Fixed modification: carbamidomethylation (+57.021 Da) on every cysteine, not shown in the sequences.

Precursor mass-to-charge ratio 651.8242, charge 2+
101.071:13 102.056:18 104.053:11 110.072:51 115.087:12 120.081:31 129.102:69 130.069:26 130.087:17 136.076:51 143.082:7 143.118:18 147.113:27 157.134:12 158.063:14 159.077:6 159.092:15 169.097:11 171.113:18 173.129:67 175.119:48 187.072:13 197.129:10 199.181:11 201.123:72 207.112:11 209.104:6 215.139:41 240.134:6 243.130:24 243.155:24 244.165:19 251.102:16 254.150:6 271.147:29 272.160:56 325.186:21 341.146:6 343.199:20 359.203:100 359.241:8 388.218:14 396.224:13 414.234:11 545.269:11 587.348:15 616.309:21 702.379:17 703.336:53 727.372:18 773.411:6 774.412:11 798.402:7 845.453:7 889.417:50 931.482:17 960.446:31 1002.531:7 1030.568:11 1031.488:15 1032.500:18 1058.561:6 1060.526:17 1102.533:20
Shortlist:
1. SLAAAWSAADPSR - 99%
PTMs: none
Elemental formula: C56H87N17O19
Matched intensity: 49%
Bonds covered: 9 of 12
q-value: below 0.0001
Taxon: Myxococcus xanthus
Ions assigned: y1 +R = 175.119, y3 +PS = 359.203, y5 +AD = 545.269, y6 +A = 616.309, y7 +S = 703.336, y8 +W = 889.417, y9 +A = 960.446, y10 +A = 1031.488, y11 +A = 1102.533, b2 +SL = 201.123, b3 +A = 272.160, b4 +A = 343.199, b5 +A = 414.234, b3-H2O = 254.150, b4-H2O = 325.186, b5-H2O = 396.224, a2 = 173.129, a3 = 244.165, internal AA-CO = 115.087, internal AA = 143.082, internal SA = 159.077, internal AD = 187.072, Imm-W = 159.092, y10 isotope = 1032.500

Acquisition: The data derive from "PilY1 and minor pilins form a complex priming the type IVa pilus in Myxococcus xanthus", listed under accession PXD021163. Biological source: Myxococcus xanthus DK 1622. The proteins were cleaved with trypsin. Instrument used: Q Exactive.